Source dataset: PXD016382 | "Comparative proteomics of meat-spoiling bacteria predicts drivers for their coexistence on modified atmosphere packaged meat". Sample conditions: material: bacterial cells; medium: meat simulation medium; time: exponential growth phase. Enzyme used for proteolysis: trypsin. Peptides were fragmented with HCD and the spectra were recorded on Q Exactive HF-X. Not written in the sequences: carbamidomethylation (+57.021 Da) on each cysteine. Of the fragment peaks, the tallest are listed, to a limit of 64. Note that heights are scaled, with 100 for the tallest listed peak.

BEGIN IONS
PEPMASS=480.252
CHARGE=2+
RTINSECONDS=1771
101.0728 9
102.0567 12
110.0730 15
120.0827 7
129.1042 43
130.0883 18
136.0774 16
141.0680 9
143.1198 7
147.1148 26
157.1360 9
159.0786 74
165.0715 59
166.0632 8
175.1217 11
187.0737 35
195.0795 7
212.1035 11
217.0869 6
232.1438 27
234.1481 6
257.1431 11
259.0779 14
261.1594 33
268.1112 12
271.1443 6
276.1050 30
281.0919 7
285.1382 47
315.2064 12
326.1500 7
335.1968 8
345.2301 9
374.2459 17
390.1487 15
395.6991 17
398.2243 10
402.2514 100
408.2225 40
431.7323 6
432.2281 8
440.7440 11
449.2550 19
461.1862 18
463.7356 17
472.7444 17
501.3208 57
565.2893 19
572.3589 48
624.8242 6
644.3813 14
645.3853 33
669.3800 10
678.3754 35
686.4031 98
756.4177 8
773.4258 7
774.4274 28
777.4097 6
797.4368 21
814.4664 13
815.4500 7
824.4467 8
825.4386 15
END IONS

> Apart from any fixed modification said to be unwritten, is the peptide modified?
Modifications to report: none.

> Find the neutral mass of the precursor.
In daltons, 958.489, from (m/z − 1.00728) × 2.

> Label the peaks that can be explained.
ion	m/z
y_1	147.1148
y_3	261.1594
y_4	374.2459
y_7	644.3813
y_8	773.4258
b_2	187.0737
y_1-H2O	129.1042
y_1-NH3	130.0883
a_2	159.0786
immonium E	102.0567

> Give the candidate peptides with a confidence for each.
DAEGNVIGGK
How sure: 0.99

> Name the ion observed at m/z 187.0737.
For m/z 187.0737, the assignment is b_2: the first 2 residues (DA), charge 1+.

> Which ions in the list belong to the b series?
b2.

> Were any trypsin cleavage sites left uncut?
It has none.

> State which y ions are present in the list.
y1, y3, y4, y7 and y8.